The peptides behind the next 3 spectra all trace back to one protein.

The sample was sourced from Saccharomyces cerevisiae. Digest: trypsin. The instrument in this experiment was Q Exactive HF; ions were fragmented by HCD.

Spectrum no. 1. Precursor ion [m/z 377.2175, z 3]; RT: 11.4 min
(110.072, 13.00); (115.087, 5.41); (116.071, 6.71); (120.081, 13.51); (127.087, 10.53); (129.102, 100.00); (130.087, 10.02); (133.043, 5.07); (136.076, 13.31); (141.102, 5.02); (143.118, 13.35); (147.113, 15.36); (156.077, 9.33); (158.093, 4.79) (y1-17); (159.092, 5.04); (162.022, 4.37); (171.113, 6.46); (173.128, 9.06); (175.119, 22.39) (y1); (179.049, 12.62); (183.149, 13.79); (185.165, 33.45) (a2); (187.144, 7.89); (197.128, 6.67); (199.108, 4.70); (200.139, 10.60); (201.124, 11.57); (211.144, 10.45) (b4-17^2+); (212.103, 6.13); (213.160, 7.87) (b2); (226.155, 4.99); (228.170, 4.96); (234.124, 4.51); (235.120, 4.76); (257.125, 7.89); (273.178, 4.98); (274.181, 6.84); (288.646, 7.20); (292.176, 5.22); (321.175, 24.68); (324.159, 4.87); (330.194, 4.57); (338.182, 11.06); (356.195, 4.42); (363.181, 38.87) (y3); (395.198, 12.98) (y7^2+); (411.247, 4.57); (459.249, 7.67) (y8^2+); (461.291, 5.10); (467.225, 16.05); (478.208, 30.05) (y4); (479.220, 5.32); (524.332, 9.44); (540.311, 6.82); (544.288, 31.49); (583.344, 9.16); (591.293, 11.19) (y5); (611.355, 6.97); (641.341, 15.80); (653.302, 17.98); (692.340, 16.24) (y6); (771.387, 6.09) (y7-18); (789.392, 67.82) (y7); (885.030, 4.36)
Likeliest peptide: IVKPTIDGMR (prob. 99%)

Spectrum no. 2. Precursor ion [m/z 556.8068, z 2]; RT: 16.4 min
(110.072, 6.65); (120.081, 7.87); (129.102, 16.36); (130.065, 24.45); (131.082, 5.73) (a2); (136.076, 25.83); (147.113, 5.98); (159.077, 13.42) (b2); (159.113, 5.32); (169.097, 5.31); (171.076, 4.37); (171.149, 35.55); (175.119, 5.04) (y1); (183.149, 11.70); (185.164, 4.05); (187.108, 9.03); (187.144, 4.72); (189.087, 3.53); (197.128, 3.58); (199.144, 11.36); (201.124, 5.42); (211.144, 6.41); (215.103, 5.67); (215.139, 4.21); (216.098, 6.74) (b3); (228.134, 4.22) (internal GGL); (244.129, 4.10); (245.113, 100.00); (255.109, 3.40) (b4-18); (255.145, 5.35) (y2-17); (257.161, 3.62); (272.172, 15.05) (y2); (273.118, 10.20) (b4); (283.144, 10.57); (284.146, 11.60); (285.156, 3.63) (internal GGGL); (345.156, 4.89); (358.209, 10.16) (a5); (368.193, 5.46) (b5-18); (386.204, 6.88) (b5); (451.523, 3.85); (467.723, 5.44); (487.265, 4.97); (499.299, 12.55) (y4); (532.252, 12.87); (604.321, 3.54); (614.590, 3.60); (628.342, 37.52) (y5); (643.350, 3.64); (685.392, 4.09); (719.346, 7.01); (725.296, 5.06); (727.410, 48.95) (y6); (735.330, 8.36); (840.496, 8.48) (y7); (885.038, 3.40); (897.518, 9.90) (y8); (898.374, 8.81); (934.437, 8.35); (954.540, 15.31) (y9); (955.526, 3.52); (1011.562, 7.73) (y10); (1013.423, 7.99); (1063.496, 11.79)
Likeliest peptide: TGGGLVENIPR (prob. 99%)

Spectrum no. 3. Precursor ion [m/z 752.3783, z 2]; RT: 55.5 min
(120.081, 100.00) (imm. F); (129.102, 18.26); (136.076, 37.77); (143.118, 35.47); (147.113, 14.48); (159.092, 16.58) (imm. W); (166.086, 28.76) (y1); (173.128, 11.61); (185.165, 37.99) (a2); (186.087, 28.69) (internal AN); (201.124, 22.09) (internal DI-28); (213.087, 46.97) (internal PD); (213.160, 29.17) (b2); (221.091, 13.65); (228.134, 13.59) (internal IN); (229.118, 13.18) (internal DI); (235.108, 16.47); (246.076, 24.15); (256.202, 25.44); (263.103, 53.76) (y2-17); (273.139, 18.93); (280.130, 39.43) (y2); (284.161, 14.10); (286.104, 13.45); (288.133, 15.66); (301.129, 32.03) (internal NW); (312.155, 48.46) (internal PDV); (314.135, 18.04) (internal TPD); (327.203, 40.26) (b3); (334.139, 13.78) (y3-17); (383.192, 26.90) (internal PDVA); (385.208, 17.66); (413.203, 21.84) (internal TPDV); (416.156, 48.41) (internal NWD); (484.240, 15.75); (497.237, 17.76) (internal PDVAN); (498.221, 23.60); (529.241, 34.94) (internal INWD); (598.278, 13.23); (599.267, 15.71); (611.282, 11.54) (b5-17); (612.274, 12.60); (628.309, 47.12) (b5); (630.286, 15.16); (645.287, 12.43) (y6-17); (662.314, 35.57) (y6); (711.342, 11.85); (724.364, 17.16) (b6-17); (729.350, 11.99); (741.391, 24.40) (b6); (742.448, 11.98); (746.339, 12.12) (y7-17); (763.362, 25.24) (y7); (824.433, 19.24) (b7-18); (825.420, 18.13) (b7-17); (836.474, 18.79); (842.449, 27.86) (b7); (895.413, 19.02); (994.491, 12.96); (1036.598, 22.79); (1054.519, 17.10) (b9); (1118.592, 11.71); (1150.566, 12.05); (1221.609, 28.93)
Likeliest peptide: VINWDITPDVANF (prob. 99%)

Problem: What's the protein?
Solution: Bifunctional purine biosynthetic protein ADE5,7 (ADE57, P07244).

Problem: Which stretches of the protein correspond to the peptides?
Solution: VINWDITPDVANF (46-58), IVKPTIDGMR (258-267), TGGGLVENIPR (699-709).

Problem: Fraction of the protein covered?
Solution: The peptides cover 34 of the 802 residues, i.e. 4%.